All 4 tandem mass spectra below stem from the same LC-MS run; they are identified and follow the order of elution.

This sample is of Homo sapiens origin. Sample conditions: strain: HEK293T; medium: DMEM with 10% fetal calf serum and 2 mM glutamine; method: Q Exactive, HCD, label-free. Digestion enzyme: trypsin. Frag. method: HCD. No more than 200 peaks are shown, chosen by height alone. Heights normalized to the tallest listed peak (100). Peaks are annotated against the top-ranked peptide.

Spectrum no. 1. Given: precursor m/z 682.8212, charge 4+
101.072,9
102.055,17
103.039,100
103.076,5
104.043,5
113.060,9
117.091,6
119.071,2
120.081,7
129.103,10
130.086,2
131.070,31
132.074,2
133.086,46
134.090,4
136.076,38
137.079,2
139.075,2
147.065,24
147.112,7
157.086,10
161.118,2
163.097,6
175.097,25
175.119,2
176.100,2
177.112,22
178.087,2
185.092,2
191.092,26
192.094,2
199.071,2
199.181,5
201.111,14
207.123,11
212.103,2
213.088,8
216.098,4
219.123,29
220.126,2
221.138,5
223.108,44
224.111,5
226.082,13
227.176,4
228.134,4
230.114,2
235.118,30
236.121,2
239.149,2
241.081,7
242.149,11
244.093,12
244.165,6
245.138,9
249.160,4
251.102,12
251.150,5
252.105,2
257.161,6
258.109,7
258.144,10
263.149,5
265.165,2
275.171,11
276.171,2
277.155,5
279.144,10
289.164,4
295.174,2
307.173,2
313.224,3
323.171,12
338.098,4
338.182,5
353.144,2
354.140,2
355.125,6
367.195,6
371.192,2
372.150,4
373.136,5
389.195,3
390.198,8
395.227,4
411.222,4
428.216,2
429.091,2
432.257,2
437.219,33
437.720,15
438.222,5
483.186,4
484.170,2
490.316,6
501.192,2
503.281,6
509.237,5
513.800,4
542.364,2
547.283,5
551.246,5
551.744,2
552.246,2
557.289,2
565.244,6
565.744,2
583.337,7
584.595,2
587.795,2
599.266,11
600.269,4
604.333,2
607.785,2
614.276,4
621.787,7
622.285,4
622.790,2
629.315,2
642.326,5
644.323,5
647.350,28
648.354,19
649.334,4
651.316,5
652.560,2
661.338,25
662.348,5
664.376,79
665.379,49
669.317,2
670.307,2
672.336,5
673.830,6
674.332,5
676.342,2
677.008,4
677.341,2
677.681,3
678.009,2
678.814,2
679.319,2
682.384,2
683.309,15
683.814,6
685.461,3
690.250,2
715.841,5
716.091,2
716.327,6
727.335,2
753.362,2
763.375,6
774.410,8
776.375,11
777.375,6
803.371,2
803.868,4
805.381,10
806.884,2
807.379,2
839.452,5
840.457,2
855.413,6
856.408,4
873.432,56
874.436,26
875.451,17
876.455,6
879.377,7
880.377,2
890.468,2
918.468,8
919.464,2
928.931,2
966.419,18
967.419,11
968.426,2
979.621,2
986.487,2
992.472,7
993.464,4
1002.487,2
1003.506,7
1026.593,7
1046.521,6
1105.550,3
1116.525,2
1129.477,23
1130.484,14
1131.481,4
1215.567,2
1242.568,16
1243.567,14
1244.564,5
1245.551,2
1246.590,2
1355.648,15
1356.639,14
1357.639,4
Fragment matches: y(1)+ at 147.112, y(2)+ at 275.171, y(3)+ at 390.198, y(4)+ at 503.281, y(5)+ at 604.333, y(7)+ at 776.375, y(8)+ at 873.432, y(8)++ at 437.219, y(10)+ at 1116.525, y(11)+ at 1245.551, b(2)+ at 251.102, b(8)+ at 966.419, b(9)+ at 1129.477, b(9)++ at 565.244, b(10)+ at 1242.568, b(10)++ at 621.787, b(11)+ at 1355.648, b(13)++ at 806.884, y(1)-H2O+ at 129.103, y(1)-NH3+ at 130.086, y(2)-H2O+ at 257.161, y(2)-NH3+ at 258.144, y(6)-NH3+ at 644.323, y(8)-H2O+ at 855.413, y(8)-H2O++ at 428.216, y(11)-H2O++ at 614.276, b(11)-H2O++ at 669.317, a(2)+ at 223.108, int(QEN-H2O) at 354.140, int(ENE-H2O) at 355.125, int(LQE) at 371.192, int(QEN) at 372.150, int(ENE) at 373.136, int(QENE) at 501.192, int(PDGTLD) at 599.266, imm Q at 101.072, imm E at 102.055, imm Y at 136.076, imm Y isotope at 137.079, a(2)+ isotope at 224.111, b(2)+ isotope at 252.105, y(8)++ isotope at 437.720, y(8)++ 2nd isotope at 438.222, b(9)++ isotope at 565.744, int(PDGTLD) isotope at 600.269, b(10)++ isotope at 622.285, b(10)++ 2nd isotope at 622.790, y(7)+ isotope at 777.375, b(13)++ isotope at 807.379, y(8)-H2O+ isotope at 856.408, y(8)+ isotope at 874.436, b(8)+ isotope at 967.419, b(8)+ 2nd isotope at 968.426, b(9)+ isotope at 1130.484, b(9)+ 2nd isotope at 1131.481, b(10)+ isotope at 1243.567, b(10)+ 2nd isotope at 1244.564
Assignment: SYIDRDSEYLLQENEPDGTLDQK
Assignment confidence: 0.99
Modifications: none; Intensity explained: 33%

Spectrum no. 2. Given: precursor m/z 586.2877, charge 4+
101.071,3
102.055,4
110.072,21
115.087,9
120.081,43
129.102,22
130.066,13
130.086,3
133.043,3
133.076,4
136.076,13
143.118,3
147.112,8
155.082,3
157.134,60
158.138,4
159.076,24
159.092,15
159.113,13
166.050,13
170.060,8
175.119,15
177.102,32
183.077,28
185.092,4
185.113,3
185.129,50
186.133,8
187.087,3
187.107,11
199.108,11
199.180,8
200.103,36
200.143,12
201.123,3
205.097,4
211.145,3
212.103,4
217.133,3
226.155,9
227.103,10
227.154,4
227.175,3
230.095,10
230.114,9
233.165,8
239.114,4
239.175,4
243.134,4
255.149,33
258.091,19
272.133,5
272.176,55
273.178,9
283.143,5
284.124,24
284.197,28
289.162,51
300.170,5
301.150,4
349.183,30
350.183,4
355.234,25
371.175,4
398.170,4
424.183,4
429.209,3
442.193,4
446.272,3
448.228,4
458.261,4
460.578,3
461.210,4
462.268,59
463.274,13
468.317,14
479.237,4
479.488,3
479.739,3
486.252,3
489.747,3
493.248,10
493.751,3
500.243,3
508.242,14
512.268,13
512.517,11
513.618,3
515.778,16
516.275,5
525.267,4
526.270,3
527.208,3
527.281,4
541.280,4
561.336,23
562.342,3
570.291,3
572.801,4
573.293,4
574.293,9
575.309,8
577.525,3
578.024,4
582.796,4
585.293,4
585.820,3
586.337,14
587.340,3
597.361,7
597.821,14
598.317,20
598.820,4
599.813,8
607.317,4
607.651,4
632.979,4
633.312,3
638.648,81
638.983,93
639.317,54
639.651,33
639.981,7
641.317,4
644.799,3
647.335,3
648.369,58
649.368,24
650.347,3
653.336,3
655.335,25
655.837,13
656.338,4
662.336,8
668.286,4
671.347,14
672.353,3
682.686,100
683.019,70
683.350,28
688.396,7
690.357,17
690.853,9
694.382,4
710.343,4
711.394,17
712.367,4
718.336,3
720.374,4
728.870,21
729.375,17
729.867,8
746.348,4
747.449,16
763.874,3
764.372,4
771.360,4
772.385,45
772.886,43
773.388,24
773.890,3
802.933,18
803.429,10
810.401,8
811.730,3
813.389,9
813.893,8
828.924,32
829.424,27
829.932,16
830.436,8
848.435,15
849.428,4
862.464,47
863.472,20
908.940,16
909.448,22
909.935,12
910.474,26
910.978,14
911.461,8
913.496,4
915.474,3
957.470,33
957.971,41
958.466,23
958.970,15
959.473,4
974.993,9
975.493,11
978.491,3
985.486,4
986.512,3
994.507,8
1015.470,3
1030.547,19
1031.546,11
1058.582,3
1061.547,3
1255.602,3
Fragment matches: y(1)+ at 175.119, y(2)+ at 289.162, y(4)+ at 461.210, y(5)+ at 574.293, y(9)++ at 541.280, y(10)++ at 597.821, y(11)++ at 655.335, y(12)++ at 728.870, y(12)+++ at 486.252, y(13)++ at 772.385, y(14)++ at 828.924, y(15)++ at 908.940, y(16)++ at 957.470, y(16)+++ at 638.648, b(2)+ at 200.103, b(3)+ at 301.150, b(5)+ at 429.209, y(2)-NH3+ at 272.133, y(13)-NH3++ at 763.874, b(2)-NH3+ at 183.077, b(3)-H2O+ at 283.143, b(3)-NH3+ at 284.124, b(7)-H2O+ at 668.286, b(10)-H2O+ at 1015.470, int(TGA-H2O) at 212.103, int(TGA) at 230.114, int(PC(+57.02)L) at 371.175, imm Q at 101.071, imm H at 110.072, imm F at 120.081, imm C(cam) at 133.043, y(10)++ isotope at 598.317, y(10)++ 2nd isotope at 598.820, y(16)+++ isotope at 638.983, y(16)+++ 2nd isotope at 639.317, y(16)+++ 3rd isotope at 639.651, y(11)++ isotope at 655.837, y(11)++ 2nd isotope at 656.338, y(12)++ isotope at 729.375, y(13)-NH3++ isotope at 764.372, y(13)++ isotope at 772.886, y(13)++ 2nd isotope at 773.388, y(13)++ 3rd isotope at 773.890, y(14)++ isotope at 829.424, y(14)++ 2nd isotope at 829.932, y(14)++ 3rd isotope at 830.436, y(15)++ isotope at 909.448, y(16)++ isotope at 957.971, y(16)++ 2nd isotope at 958.466, y(16)++ 3rd isotope at 958.970
Assignment: AQTGAPC(+57.02)LSFDIVRDHLGDNR
Assignment confidence: 0.99
Modifications: carbamidomethylation on C7; Intensity explained: 38%

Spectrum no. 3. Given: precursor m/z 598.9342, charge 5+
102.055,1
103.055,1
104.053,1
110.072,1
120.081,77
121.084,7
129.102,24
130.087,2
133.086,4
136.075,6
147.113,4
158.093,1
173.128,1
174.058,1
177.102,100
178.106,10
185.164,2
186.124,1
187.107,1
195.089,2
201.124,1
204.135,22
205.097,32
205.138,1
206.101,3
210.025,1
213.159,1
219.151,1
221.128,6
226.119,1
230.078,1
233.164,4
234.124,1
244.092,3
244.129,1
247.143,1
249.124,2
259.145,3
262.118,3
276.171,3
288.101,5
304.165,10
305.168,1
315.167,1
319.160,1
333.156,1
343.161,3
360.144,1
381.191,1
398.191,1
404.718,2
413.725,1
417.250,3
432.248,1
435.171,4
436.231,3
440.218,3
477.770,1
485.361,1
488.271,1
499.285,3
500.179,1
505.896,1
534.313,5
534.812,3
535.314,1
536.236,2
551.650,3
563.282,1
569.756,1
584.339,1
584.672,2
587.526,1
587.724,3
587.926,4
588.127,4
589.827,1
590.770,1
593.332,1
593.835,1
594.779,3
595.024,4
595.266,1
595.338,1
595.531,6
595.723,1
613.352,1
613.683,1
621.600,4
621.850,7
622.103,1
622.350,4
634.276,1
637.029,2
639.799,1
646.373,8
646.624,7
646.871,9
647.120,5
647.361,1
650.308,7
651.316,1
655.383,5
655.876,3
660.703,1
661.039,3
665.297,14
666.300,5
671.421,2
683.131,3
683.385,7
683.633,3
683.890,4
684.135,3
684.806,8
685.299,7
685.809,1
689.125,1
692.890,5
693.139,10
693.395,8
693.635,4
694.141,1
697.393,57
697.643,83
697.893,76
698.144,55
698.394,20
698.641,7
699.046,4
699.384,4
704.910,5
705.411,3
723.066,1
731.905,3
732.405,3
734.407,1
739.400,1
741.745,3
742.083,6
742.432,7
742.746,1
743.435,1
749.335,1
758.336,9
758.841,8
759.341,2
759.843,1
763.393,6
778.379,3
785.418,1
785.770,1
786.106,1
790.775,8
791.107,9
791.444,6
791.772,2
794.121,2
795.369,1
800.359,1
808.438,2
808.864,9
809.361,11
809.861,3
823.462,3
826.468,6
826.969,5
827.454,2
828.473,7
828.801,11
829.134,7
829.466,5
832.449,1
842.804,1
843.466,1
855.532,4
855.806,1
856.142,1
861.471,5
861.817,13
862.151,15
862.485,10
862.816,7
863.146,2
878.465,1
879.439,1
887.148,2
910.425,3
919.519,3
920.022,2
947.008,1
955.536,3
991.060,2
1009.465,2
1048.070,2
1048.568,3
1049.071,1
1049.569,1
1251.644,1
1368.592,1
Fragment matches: y(1)+ at 147.113, y(2)+ at 204.135, y(3)+ at 319.160, y(4)+ at 432.248, y(6)+ at 697.393, y(7)++ at 413.725, y(8)++ at 477.770, y(9)++ at 534.313, y(11)++ at 655.383, y(12)++ at 704.910, y(14)++ at 826.468, y(15)+++ at 584.339, y(16)++ at 919.519, y(16)+++ at 613.352, y(17)+++ at 637.029, y(18)+++ at 660.703, y(19)++ at 1048.070, y(19)+++ at 699.046, y(20)+++ at 741.745, y(21)+++ at 790.775, y(22)+++ at 828.473, y(26)^5 at 587.526, b(2)+ at 205.097, b(3)+ at 262.118, y(1)-H2O+ at 129.102, y(1)-NH3+ at 130.087, y(2)-H2O+ at 186.124, y(2)-NH3+ at 187.107, y(7)-H2O+ at 808.438, y(7)-H2O++ at 404.718, y(10)-H2O++ at 589.827, y(11)-H2O++ at 646.373, y(11)-NH3++ at 646.871, b(16)-H2O++ at 832.449, a(2)+ at 177.102, a(3)+ at 234.124, precursor-H2O^5 at 595.338, precursor-NH3^5 at 595.531, int(VL-CO) at 185.164, int(VL) at 213.159, int(FV-CO) at 219.151, int(KD) at 244.129, int(FV) at 247.143, int(FK) at 276.171, int(GFV) at 304.165, int(KDA) at 315.167, int(GFVL) at 417.250, imm E at 102.055, imm H at 110.072, imm F at 120.081, imm F isotope at 121.084, a(2)+ isotope at 178.106, y(2)+ isotope at 205.138, b(2)+ isotope at 206.101, int(GFV) isotope at 305.168, y(9)++ isotope at 534.812, y(9)++ 2nd isotope at 535.314, y(15)+++ isotope at 584.672, y(26)^5 isotope at 587.724, y(26)^5 2nd isotope at 587.926, y(26)^5 3rd isotope at 588.127, y(16)+++ isotope at 613.683, y(19)+++ isotope at 699.384, y(12)++ isotope at 705.411, y(20)+++ isotope at 742.083, y(21)+++ isotope at 791.107, y(21)+++ 2nd isotope at 791.444, y(21)+++ 3rd isotope at 791.772, y(14)++ isotope at 826.969, y(22)+++ isotope at 828.801, y(22)+++ 2nd isotope at 829.134, y(22)+++ 3rd isotope at 829.466, y(16)++ isotope at 920.022, y(19)++ isotope at 1048.568, y(19)++ 2nd isotope at 1049.071, y(19)++ 3rd isotope at 1049.569
Assignment: GFGFVLFKDAASVDKVLELKEHKLDGK
Assignment confidence: 0.99
Modifications: none; Intensity explained: 47%

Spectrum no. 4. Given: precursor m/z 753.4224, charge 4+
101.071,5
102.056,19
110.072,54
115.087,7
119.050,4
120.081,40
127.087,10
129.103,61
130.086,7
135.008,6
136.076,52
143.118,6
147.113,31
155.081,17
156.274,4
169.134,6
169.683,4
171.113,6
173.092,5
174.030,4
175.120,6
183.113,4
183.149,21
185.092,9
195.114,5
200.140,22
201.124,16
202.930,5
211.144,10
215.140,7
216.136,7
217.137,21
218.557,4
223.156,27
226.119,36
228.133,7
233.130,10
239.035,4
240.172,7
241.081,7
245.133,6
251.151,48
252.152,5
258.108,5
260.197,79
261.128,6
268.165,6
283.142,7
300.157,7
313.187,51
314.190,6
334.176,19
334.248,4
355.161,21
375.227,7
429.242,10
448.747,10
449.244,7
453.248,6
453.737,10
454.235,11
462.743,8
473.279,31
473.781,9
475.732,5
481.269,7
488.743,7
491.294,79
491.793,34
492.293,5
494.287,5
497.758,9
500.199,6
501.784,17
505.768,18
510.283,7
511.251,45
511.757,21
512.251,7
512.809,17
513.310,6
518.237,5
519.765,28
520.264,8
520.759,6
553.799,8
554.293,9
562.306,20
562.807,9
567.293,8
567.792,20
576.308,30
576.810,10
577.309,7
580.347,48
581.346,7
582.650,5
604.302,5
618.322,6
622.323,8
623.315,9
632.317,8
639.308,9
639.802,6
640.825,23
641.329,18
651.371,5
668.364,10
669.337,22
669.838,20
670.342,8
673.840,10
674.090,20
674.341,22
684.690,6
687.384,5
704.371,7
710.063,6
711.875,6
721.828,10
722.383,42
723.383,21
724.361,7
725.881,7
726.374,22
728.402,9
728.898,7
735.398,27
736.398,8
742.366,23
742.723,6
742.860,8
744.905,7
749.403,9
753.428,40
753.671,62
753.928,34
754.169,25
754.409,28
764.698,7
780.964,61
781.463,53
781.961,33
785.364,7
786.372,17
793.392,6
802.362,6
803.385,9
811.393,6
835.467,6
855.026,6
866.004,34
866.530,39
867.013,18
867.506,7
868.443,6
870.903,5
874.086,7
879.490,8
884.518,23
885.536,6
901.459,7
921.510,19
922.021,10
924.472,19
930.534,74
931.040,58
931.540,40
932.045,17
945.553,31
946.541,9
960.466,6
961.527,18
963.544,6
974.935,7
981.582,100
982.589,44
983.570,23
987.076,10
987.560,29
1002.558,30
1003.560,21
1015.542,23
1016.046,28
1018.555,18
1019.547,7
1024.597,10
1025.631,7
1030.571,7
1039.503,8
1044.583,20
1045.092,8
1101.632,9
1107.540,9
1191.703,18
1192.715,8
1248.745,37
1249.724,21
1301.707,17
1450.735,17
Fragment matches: y(1)+ at 147.113, y(2)+ at 260.197, y(3)+ at 375.227, y(7)+ at 884.518, y(8)+ at 981.582, y(8)++ at 491.294, y(10)+ at 1191.703, y(11)+ at 1248.745, y(14)++ at 780.964, y(16)++ at 866.004, y(17)++ at 930.534, y(18)++ at 987.076, b(2)+ at 251.151, b(6)+ at 724.361, b(7)+ at 811.393, b(8)+ at 924.472, b(8)++ at 462.743, b(9)++ at 519.765, b(10)++ at 576.308, b(11)++ at 640.825, b(12)++ at 669.337, b(13)+ at 1450.735, b(13)++ at 725.881, b(19)++ at 1015.542, b(24)+++ at 879.490, y(1)-H2O+ at 129.103, y(1)-NH3+ at 130.086, y(7)-H2O+ at 866.530, b(7)-H2O+ at 793.392, b(8)-H2O++ at 453.737, b(8)-NH3++ at 454.235, b(9)-NH3++ at 511.251, b(10)-H2O++ at 567.293, b(10)-NH3++ at 567.792, b(11)-NH3++ at 632.317, b(17)-H2O++ at 901.459, a(2)+ at 223.156, int(GP-CO) at 127.087, int(GL-CO) at 143.118, int(GP) at 155.081, int(GL) at 171.113, int(LS-H2O) at 183.113, int(LP-CO) at 183.149, int(PS) at 185.092, int(PP) at 195.114, int(LN-CO) at 200.140, int(LS) at 201.124, int(LP) at 211.144, int(SK) at 216.136, int(LN) at 228.133, int(GLP) at 268.165, int(IEG) at 300.157, int(PSK) at 313.187, int(PSKGPI) at 580.347, int(PPWLLD) at 722.383, imm E at 102.056, imm H at 110.072, b(2)+ isotope at 252.152, int(PSK) isotope at 314.190, y(8)++ isotope at 491.793, y(8)++ 2nd isotope at 492.293, b(9)-NH3++ isotope at 511.757, b(9)++ isotope at 520.264, b(10)++ isotope at 576.810, b(10)++ 2nd isotope at 577.309, int(PSKGPI) isotope at 581.346, b(11)++ isotope at 641.329, b(12)++ isotope at 669.838, b(12)++ 2nd isotope at 670.342, int(PPWLLD) isotope at 723.383, y(14)++ isotope at 781.463, y(14)++ 2nd isotope at 781.961, y(17)++ isotope at 931.040, y(17)++ 2nd isotope at 931.540, y(17)++ 3rd isotope at 932.045, y(8)+ isotope at 982.589, b(19)++ isotope at 1016.046, y(10)+ isotope at 1192.715
Assignment: HLSKEESLNIEGLPSKGPIPPWLLDIK
Assignment confidence: 0.99
Modifications: none; Intensity explained: 56%